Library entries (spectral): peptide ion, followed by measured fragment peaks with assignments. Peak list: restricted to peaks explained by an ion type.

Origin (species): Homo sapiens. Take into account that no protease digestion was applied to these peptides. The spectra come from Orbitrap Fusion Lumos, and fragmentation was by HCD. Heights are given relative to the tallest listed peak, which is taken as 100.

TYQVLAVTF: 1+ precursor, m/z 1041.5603
[393.177] 100.00 [b3]
[492.245] 60.35 [b4]
[237.123] 37.40 [a2]
[676.367] 36.84 [b6]
[658.355] 32.08 [b6-H2O]
[265.118] 29.05 [b2]
[391.196] 21.70 [int. YQV]
[284.197] 20.63 [int. VLA]
[474.234] 18.09 [b4-H2O]
[267.133] 12.45 [y2]
[136.076] 9.78 [imm Y]
Confidence: confident